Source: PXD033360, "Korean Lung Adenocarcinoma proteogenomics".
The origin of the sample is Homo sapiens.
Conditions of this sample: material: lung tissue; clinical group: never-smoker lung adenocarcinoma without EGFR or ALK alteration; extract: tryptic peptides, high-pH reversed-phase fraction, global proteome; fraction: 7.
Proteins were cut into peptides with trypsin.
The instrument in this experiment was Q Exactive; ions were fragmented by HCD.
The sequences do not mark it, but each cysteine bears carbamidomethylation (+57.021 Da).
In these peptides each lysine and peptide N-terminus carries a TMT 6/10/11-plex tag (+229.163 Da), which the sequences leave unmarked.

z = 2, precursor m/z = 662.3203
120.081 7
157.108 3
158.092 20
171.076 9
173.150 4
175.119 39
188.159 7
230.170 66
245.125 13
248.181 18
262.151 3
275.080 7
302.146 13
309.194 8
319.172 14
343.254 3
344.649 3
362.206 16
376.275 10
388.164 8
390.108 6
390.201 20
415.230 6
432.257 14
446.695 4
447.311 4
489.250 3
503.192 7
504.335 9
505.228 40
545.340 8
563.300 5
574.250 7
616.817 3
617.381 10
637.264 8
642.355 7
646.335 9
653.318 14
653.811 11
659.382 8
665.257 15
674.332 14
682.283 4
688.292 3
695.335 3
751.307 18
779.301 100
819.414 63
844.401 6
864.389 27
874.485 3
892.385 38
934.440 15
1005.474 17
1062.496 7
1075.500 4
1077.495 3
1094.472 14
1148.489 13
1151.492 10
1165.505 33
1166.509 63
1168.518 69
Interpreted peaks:
y1 175.119
y2 262.151
y3 319.172
y4 432.257
y5 545.340
y6 659.382
y7 819.414
y8 934.440
b1 390.201
b2 505.228
b3 665.257
b4 779.301
b5 892.385
b6 1005.474
b7 1062.496
y1-H2O 157.108
y1-NH3 158.092
y2-NH3 245.125
y3-NH3 302.146
y4-NH3 415.230
y6-NH3 642.355
a1 362.206
a3 637.264
a4 751.307
a5 864.389
precursor-H2O++ 653.318
precursor-NH3++ 653.811
internal-CN 275.080
internal-CNI 388.164
internal-DCN 390.108
internal-DCNI 503.192
whole tag 230.170
Candidates, best first:
- CDCNILGSR [very high, 99%]
Elemental formula: C49[13C]4H91N16[15N]O18S2 | Intensity explained: 64% | Bond coverage: 8 of 8 | From protein: Laminin subunit beta-3 (LAMB3, Q13751) | Protein positions: 431-439 | Organism: Homo sapiens | Precursor neutral mass: 1322.626 Da | Stretches of unproven order: none